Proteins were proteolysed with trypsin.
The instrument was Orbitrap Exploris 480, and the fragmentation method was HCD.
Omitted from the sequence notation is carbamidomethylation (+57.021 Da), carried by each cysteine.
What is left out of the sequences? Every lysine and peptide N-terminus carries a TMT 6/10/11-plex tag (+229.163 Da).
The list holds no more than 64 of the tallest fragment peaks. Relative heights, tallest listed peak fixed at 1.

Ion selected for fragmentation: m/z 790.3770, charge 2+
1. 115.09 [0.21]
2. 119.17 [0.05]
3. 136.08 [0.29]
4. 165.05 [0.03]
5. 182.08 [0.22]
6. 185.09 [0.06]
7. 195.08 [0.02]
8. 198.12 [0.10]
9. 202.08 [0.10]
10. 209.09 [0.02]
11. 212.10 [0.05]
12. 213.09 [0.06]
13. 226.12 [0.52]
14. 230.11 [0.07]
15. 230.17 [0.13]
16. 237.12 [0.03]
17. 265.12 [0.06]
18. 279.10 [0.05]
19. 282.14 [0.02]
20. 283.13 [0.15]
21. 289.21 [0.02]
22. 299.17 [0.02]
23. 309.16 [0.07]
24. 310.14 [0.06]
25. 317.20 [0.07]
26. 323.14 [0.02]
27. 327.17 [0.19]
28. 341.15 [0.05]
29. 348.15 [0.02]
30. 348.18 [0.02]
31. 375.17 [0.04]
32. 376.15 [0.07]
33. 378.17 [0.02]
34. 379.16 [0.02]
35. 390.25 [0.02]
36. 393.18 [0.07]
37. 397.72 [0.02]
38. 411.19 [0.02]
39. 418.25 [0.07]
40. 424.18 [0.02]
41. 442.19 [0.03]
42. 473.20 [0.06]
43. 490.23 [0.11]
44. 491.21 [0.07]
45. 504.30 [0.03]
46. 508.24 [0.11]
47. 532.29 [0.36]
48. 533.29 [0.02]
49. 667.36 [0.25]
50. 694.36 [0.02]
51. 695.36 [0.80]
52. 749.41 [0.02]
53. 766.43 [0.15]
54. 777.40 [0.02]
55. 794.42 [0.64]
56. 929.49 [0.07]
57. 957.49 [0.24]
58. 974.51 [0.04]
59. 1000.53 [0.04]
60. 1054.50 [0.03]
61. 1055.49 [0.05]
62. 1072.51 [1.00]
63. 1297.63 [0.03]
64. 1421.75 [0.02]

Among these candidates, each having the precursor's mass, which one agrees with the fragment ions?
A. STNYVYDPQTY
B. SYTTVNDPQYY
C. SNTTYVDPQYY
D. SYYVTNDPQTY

Candidate A, STNYVYDPQTY. How many b and y ions does each candidate match? 12 for A, 3 for B, 4 for C and 8 for D.

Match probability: 99%
Assignments:
mz,ion
182.08,y1
283.13,y2
411.19,y3
508.24,y4
317.20,b1
418.25,b2
532.29,b3
695.36,b4
794.42,b5
957.49,b6
1072.51,b7
1297.63,b9
265.12,y2-H2O
393.18,y3-H2O
490.23,y4-H2O
491.21,y4-NH3
777.40,b5-NH3
1054.50,b7-H2O
1055.49,b7-NH3
289.21,a1
390.25,a2
504.30,a3
667.36,a4
766.43,a5
929.49,a6
185.09,internal DP-CO
198.12,internal PQ-CO
212.10,internal QT-H2O
213.09,internal DP
226.12,internal PQ
230.11,internal QT
279.10,internal YD
309.16,internal PQT-H2O
327.17,internal PQT
341.15,internal DPQ
376.15,internal YDP
378.17,internal VYD
379.16,internal TNY
442.19,internal DPQT
136.08,immonium Y
230.17,intact tag